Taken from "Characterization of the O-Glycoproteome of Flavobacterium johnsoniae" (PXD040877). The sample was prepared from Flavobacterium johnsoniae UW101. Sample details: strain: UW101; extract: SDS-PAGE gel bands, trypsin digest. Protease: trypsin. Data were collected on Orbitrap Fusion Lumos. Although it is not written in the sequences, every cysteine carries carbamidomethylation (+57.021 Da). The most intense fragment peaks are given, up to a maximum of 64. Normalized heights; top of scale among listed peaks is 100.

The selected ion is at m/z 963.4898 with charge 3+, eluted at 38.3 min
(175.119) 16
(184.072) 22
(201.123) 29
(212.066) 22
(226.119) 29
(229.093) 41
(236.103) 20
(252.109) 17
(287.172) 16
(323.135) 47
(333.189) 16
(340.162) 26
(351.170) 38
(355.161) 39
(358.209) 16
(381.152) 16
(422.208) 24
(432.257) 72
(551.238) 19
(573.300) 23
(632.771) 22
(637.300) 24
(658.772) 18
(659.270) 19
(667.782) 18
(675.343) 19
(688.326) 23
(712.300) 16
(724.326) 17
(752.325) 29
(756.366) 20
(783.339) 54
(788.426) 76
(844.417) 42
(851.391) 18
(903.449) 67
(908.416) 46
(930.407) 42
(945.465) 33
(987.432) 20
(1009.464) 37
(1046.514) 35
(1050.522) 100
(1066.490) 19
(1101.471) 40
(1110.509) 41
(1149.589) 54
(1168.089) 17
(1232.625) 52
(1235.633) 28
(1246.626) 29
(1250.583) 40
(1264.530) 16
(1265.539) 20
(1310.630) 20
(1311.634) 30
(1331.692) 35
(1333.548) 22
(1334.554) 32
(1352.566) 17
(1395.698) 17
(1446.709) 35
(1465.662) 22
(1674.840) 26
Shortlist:
1. NNKPTPEQLKDIDVM[Oxidation]VFDLQDVGTR, probable
Modified residues: oxidation on M15
Calculated monoisotopic mass: 2887.4386 Da
Precursor mass error: +3.1 ppm
Bonds covered: 10 of 24
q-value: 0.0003
Neutral mass: 2887.448 Da
Marked peaks: 175.12 = y1+, 333.19 = y3+, 432.26 = y4+, 675.34 = y6+, 788.43 = y7+, 903.45 = y8+, 1050.52 = y9+, 1149.59 = y10+, 1395.70 = y12+, 229.09 = b2+, 1232.63 = y11-CH4SO+, 1331.69 = y12-CH4SO+, 1674.84 = y15-CH4SO+, 212.07 = b2-NH3+, 340.16 = b3-NH3+, 355.16 = int PEQ